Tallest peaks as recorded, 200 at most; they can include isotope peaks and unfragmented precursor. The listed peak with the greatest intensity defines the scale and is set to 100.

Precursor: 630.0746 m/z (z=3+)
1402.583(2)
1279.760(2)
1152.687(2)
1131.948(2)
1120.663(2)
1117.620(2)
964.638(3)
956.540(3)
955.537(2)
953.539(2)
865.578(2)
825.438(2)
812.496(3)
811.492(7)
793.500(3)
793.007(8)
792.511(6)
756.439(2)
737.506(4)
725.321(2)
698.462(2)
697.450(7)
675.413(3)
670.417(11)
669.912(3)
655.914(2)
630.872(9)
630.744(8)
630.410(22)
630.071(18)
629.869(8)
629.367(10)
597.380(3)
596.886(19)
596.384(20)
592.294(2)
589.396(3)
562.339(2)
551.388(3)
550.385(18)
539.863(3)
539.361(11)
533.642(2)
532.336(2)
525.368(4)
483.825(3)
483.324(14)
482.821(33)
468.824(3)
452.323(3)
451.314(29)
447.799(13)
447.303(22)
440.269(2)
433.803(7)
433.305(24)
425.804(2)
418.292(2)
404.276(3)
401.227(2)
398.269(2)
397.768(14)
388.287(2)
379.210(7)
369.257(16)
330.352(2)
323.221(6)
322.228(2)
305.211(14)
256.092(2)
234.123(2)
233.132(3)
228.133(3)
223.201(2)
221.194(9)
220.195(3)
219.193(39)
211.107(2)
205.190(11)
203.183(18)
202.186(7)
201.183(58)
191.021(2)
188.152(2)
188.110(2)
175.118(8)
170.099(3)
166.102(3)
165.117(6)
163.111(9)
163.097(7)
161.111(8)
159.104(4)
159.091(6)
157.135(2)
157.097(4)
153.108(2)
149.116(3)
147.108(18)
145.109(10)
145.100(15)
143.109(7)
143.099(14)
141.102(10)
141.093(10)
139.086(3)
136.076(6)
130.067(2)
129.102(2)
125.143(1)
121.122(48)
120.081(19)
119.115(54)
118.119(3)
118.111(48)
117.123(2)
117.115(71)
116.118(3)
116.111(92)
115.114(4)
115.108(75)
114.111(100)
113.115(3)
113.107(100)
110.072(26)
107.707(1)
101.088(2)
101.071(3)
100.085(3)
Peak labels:
- 451.314: y1
- 550.385: y2
- 697.450: y3
- 811.492: y4
- 737.506: b1
- 369.257: b1++
- 397.768: b2++
- 447.303: b3++
- 964.638: b4
- 482.821: b4++
- 539.361: b5++
- 596.384: b6++
- 669.912: b7++
- 433.305: y1-H2O
- 630.071: parent+++
- 228.133: int. GVA
- 305.211: intact tag
- 113.107: reporter
- 113.115: reporter
- 114.111: reporter
- 115.108: reporter
- 115.114: reporter
- 116.111: reporter
- 116.118: reporter
- 117.115: reporter
- 117.123: reporter
- 118.111: reporter
- 118.119: reporter
- 119.115: reporter
- 121.122: reporter
- 398.269: b2++ isotope
- 483.324: b4++ isotope
- 483.825: b4++ 2nd isotope
- 539.863: b5++ isotope
- 551.388: y2 isotope
- 596.886: b6++ isotope
- 630.410: parent+++ isotope
- 630.744: parent+++ 2nd isotope
- 812.496: y4 isotope
Ranked matches:
1. [+304.2054]-K[+304.2054]GVAINFVK[+304.2054] - 0.99
Modifications: an iTRAQ 8-plex tag on the N-terminus, an iTRAQ 8-plex tag on K1 and an iTRAQ 8-plex tag on K9; Calculated mass: 1887.2074 Da; Explained intensity: 63%; Backbone bonds with an ion: 8 of 8; Source protein: Helicase C-terminal domain-containing protein (PCOR1329_LOCUS12241, A0ABN9QLP7); Observed mass: 1887.202 Da

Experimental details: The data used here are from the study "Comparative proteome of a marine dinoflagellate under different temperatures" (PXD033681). Taxon: Prorocentrum donghaiense. The sample: material: cells; medium: K medium in filtered seawater (30 psu); itraq mix: 19, 22, 25 and 28 °C, two biological replicates each. Digestion was done with trypsin. The spectra come from Q Exactive, and fragmentation was by HCD.